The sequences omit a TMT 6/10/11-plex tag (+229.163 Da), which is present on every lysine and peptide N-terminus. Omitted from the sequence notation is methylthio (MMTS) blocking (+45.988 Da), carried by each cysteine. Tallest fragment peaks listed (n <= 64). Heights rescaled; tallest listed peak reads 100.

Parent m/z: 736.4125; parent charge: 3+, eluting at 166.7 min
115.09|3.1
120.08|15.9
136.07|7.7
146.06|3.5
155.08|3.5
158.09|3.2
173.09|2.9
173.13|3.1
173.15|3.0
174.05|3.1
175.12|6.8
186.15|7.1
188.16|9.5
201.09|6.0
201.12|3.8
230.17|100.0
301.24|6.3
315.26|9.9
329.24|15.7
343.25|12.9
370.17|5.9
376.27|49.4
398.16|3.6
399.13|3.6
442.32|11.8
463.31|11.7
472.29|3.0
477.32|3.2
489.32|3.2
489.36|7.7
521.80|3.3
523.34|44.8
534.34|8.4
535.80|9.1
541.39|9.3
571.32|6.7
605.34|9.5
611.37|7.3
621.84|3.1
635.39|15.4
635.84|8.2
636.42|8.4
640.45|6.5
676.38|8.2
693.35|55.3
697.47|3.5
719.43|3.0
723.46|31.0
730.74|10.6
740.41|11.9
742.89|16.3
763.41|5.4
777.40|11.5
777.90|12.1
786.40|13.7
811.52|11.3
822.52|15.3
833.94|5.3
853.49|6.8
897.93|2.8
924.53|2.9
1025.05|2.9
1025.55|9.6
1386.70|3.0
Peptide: IERELAEAEDVSIFK
Certainty: 99%
Modifications: only the fixed ones
Elemental formula: C93[13C]8H165N21[15N]2O31
Calculated monoisotopic mass: 2206.2251 Da
Intensity explained: 66%
Cleavages seen: 10 of 14
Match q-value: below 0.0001
Fragment matches:
ion	m/z
cleaved tag	230.17
b10^2	693.35
y1	376.27
y2	523.34
y4	723.46
b11^2	742.89
F immonium	120.08
y5	822.52
b12^2	786.40
b1	343.25
b12-H2O^2 M+1	777.90
b4-NH3	740.41
b12-H2O^2	777.40
a1	315.26
b7^2	535.80
y3	636.42
b9^2	635.84
b3-NH3	611.37
b5-NH3	853.49
b8^2	571.32
int(AE)	201.09
b13-H2O^2	833.94
int(SI)	201.12
int(SI-CO)	173.13
b2	472.29
b6-NH3	924.53
int(AE-CO)	173.09

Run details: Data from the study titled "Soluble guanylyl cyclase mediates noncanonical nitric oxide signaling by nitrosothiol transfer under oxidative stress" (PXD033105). Species in the dataset: Mus musculus and Rattus norvegicus. Cleaved with trypsin. Instrument = Q Exactive HF.